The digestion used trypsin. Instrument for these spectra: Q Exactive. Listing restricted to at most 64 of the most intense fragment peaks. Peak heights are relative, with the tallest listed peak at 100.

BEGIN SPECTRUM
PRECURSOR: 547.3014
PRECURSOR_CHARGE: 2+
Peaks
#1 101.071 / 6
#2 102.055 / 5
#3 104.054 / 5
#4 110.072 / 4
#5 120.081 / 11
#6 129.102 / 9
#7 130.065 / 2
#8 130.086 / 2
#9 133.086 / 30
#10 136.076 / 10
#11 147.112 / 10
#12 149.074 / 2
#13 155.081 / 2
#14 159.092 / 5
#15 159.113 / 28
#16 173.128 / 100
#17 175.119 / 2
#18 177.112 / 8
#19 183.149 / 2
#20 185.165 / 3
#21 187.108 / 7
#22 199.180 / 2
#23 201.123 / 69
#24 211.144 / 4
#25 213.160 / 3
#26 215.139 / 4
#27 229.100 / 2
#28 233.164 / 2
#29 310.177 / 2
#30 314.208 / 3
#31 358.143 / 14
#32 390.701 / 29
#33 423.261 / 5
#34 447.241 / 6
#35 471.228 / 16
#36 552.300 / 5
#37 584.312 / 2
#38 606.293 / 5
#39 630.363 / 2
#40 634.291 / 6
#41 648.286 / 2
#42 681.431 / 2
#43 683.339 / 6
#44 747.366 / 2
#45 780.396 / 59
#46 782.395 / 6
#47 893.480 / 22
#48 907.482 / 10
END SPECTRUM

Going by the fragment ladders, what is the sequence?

For precursor m/z 547.3014 and charge 2+: neutral mass 1092.588 Da.

From the C-terminus, the y series, with water plus one proton (19.018) as its origin:
y1 147.112: +128.094 = K
y2 310.177: +163.065 = Y
y3 423.261: +113.084 = L/I
y4 552.300: +129.039 = E
y5 683.339: +131.039 = M
y6 780.396: +97.057 = P
y7 893.480: +113.084 = L/I
The whole peptide (MH+) lies 200.12 above the last y ion, matching perhaps L/I + S, or T + V (order unknown)

b ladder, starting at 1.007 for a proton, read from the N-terminus:
b2 201.123: +200.116 = perhaps L/I + S, or T + V (order unknown)
b3 314.208: +113.085 = L/I

Result: <200.116>LPMELYK, incomplete where a mass is shown. Leu and Ile weigh the same, so both are written L.

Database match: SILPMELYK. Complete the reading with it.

200.116: SI, 200.116 by calculation
The whole peptide comes to 1092.589 Da, against 1092.588 measured.

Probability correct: 99%
What each peak is:
147.112 y1+ +K
310.177 y2+ +Y
423.261 y3+ +L
552.300 y4+ +E
683.339 y5+ +M
780.396 y6+ +P
390.701 y6++
893.480 y7+ +L
447.241 y7++
201.123 b2+ +SI
314.208 b3+ +L
129.102 y1-H2O+
130.086 y1-NH3+
173.128 a2+
183.149 internal-LP-CO
211.144 internal-LP
229.100 internal-PM
358.143 internal-PME
471.228 internal-LPME
634.291 internal-PMELY
102.055 imm E
104.054 imm M
136.076 imm Y